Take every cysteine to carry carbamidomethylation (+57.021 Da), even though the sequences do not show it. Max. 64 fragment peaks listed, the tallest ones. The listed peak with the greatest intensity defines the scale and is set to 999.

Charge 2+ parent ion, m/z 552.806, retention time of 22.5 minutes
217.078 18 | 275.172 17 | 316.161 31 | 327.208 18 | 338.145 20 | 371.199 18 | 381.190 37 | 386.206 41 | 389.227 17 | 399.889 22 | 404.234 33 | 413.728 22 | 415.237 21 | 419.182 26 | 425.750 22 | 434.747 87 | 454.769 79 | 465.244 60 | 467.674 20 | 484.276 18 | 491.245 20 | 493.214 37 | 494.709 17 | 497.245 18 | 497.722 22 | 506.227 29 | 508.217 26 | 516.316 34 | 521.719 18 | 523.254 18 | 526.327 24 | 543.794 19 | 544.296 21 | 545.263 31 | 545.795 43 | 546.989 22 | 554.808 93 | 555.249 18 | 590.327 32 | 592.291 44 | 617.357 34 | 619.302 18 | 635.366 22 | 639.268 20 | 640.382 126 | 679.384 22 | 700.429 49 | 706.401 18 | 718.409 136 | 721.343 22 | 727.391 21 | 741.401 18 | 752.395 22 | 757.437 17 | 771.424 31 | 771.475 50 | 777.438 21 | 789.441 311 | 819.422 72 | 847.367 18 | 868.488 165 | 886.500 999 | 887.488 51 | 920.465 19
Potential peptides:
  FAPATTLQQK | very strong
Molecular formula: C50H81N13O15; Explained intensity: 56%; Backbone bonds with an ion: 6 of 9; Protein match: TonB-dependent receptor (CCNA_02048, A0A0H3C9P0); Residues: 397-406
Peak identities: 275.17 (y2 +QK), 516.32 (y4 +LQ), 617.36 (y5 +T), 718.41 (y6 +T), 789.44 (y7 +A), 886.50 (y8 +P), 316.16 (b3 +FAP), 386.21 (y3-NH3), 771.42 (y7-H2O), 868.49 (y8-H2O), 434.75 (y8-H2O++), 543.79 (parent-H2O++), 544.30 (parent-NH3++), 484.28 (PATTL internal)

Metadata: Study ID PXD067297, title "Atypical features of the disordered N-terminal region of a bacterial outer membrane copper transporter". Sample organism: Caulobacter vibrioides NA1000. The sample: strain: NA1000; medium: PYE. The protease used was trypsin. Spectrometer: timsTOF Pro.